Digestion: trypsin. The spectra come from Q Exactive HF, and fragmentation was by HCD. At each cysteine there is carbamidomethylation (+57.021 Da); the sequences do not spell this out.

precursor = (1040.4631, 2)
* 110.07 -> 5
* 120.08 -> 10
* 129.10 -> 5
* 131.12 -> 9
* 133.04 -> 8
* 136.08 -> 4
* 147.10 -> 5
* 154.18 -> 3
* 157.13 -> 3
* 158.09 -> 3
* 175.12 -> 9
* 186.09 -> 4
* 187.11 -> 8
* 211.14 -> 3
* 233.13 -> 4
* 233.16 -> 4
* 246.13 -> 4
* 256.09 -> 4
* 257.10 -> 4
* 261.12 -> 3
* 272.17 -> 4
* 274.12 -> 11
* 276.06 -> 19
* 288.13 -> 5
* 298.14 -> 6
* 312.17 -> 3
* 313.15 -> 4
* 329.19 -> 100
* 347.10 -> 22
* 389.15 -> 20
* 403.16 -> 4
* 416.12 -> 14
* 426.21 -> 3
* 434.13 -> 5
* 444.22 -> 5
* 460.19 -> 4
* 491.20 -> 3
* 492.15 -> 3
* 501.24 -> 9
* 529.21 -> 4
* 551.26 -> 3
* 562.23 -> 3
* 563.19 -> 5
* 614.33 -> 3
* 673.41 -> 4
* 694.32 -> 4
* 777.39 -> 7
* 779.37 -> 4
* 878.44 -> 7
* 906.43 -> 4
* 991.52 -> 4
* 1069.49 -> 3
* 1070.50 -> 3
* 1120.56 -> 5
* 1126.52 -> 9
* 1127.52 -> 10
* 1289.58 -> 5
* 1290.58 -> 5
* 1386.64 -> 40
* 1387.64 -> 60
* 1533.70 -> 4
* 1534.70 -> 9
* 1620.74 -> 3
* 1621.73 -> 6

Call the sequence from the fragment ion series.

The precursor m/z of 1040.4631 at charge 2+ translates to a neutral mass of 2078.912 Da.

y ladder, starting at 19.018 for water plus a proton, read from the C-terminus:
y1 175.12: +156.10 = R
y2 272.17: +97.05 = P
y3 329.19: +57.02 = G
y4 444.22: +115.03 = maybe D
y5 501.24: +57.02 = G
y6 614.33: +113.09 = L/I
y7 777.39: +163.06 = Y
y8 906.43: +129.04 = E
y9 1069.49: +163.06 = Y
y10 1126.52: +57.03 = G
y11 1289.58: +163.06 = Y
y12 1386.64: +97.06 = P
y13 1533.70: +147.06 = F
y14 1620.74: +87.04 = S
What is left from the last y ion to MH+: 459.18 = a gap (residues unknown)

b fragments, read from the N-terminus, starting with one proton (1.007):
b2 274.12: +273.11 = possibly C(+57.02) + L/I, or S + W (order not shown)
b3 389.15: +115.03 = D
b4 460.19: +71.04 = A

That gives {273.11}DASFPYGYEYLG{115.03}GPR; these steps do not settle the rest. I and L are not distinguished.

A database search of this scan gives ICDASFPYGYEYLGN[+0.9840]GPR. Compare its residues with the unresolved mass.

IC[+57.0215] accounts for the 273.11 gap (calc. 273.115).
N[+0.9840] accounts for the 115.03 gap (calc. 115.027).
Peptide mass: 2078.904 Da (calculated).

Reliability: 99%
Fragment matches: [(120.08, "imm F"), (133.04, "imm C(cam)"), (136.08, "imm Y"), (158.09, "y1-NH3"), (175.12, "y1"), (233.13, "internal PY-CO"), (246.13, "a2"), (261.12, "internal PY"), (272.17, "y2"), (274.12, "b2"), (276.06, "internal CD"), (312.17, "y3-NH3"), (329.19, "y3"), (347.10, "internal CDA"), (389.15, "b3"), (426.21, "y4-H2O"), (434.13, "internal CDAS"), (444.22, "y4"), (460.19, "b4"), (501.24, "y5"), (529.21, "b5-H2O"), (614.33, "y6"), (777.39, "y7"), (906.43, "y8"), (1069.49, "y9"), (1070.50, "y9 isotope"), (1126.52, "y10"), (1127.52, "y10 isotope"), (1289.58, "y11"), (1290.58, "y11 isotope"), (1386.64, "y12"), (1387.64, "y12 isotope"), (1533.70, "y13"), (1620.74, "y14")]